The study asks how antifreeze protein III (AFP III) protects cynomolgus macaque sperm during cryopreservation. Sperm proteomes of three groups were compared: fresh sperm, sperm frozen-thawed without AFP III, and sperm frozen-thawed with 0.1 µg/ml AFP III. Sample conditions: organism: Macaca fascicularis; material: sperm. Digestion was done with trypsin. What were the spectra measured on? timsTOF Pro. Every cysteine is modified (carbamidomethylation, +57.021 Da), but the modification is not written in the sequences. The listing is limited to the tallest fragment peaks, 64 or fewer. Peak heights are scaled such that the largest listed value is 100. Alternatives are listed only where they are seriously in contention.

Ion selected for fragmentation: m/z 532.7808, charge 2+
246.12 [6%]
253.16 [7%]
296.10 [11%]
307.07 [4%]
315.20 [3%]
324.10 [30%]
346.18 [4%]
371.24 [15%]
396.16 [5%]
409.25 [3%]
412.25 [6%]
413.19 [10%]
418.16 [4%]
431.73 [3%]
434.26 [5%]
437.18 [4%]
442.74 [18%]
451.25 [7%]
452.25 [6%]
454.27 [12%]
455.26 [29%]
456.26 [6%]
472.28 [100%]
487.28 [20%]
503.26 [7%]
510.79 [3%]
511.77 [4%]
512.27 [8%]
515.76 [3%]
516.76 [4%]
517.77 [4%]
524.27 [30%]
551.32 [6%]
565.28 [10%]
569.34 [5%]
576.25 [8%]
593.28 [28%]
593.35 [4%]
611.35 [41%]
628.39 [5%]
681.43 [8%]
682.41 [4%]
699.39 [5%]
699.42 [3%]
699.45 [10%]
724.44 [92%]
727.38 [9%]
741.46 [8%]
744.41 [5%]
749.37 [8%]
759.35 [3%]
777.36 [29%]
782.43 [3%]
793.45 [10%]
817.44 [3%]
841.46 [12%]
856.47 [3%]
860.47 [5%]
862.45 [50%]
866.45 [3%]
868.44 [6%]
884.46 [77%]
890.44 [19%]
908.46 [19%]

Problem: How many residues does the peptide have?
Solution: Length: 8 residues.

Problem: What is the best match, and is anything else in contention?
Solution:
1. YCLRPSLR: 0.99

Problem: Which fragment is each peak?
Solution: 472.28 -> y4; 628.39 -> y5; 741.46 -> y6; 371.24 -> y6^2+; 451.25 -> y7^2+; 324.10 -> b2; 437.18 -> b3; 593.28 -> b4; 777.36 -> b6; 890.44 -> b7; 454.27 -> y4-18; 455.26 -> y4-17; 611.35 -> y5-17; 724.44 -> y6-17; 884.46 -> y7-17; 442.74 -> y7-17^2+; 576.25 -> b4-17; 759.35 -> b6-18; 296.10 -> a2; 565.28 -> a4; 749.37 -> a6; 862.45 -> a7; 524.27 -> p-17^2+

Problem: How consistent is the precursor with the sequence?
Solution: The calculated m/z is 532.7871, so the error is -11.9 ppm.

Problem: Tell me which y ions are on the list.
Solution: y4, y5, y6 and y7.

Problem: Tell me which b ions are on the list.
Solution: b2, b3, b4, b6 and b7.

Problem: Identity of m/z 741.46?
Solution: m/z 741.46 is due to y6, that is, the last 6 residues (LRPSLR), charge 1+.